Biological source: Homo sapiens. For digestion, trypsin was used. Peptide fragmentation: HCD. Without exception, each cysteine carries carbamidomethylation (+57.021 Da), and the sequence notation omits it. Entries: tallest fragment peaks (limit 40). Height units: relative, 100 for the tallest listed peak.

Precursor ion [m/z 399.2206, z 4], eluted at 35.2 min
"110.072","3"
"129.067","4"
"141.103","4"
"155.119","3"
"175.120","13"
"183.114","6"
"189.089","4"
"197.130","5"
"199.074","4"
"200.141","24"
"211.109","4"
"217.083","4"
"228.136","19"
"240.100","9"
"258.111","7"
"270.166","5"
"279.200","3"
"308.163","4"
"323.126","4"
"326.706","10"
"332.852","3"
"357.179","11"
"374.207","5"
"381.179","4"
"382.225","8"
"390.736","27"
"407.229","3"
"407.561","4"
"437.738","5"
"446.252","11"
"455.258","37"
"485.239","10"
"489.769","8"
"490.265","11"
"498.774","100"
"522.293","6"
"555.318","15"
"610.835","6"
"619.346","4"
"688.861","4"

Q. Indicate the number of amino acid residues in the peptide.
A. Residues: 13.

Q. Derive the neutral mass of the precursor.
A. The expression (m/z − 1.00728) × 4 evaluates to 1592.853 Da.

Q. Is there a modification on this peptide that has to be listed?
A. No modifications to list.

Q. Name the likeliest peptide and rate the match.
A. NLEQISEQIHARR (near certain, 99%)

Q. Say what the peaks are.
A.
- imm H, 110.072
- y1, 175.120
- SE-CO internal, 189.089
- SE-H2O internal, 199.074
- a2, 200.141
- b2-NH3, 211.109
- SE internal, 217.083
- b2, 228.136
- EQ-H2O internal, 240.100
- EQ internal, 258.111
- y4^2+, 270.166
- y5^2+, 326.706
- y8^3+, 332.852
- b3, 357.179
- y6-NH3^2+, 382.225
- y6^2+, 390.736
- y7-H2O^2+, 446.252
- y7^2+, 455.258
- b4, 485.239
- y8-H2O^2+, 489.769
- y8-NH3^2+, 490.265
- y8^2+, 498.774
- y4-NH3, 522.293
- y9^2+, 555.318
- y10-NH3^2+, 610.835
- y10^2+, 619.346

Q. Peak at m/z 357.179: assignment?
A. Identity of m/z 357.179: b3 - the first 3 residues (NLE), charge 1+.